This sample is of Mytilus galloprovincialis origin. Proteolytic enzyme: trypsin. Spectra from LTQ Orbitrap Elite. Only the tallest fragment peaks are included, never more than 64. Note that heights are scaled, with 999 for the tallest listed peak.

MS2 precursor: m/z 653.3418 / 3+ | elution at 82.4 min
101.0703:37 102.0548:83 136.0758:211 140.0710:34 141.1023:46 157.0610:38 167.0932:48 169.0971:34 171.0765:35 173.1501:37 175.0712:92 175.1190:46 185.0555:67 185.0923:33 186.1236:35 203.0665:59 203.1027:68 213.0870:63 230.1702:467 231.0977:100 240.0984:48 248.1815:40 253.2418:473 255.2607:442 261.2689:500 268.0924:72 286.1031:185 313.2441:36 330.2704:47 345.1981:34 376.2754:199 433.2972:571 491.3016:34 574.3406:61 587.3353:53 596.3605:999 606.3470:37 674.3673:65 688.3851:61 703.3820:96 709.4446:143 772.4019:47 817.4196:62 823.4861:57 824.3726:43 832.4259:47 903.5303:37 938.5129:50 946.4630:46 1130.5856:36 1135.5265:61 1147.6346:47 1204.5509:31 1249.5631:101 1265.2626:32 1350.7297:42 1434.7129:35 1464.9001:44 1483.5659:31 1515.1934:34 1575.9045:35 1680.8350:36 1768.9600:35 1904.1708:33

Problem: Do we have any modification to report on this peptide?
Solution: Yes, specifically a TMT 6/10/11-plex tag on K7 and a TMT 6/10/11-plex tag on K13.

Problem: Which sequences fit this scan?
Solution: DSTEETK[TMT6plex]DNIYGK[TMT6plex]
Confidence in the match: almost certain

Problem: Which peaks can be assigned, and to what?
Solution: y1 at 376.2754, y2 at 433.2972, y3 at 596.3605, y4 at 709.4446, y5 at 823.4861, y6 at 938.5129, b2 at 203.0665, b8 at 1135.5265, b9 at 1249.5631, b2-18 at 185.0555, b3-18 at 286.1031, a2 at 175.0712, internal-TE-28 at 203.1027, internal-TE-18 at 213.0870, internal-TE at 231.0977, internal-TK[TMT6plex]D at 574.3406, internal-K[TMT6plex]DN at 587.3353, internal-TK[TMT6plex]DN at 688.3851, internal-ETK[TMT6plex]D at 703.3820, immonium E at 102.0548, immonium Y at 136.0758, whole tag at 230.1702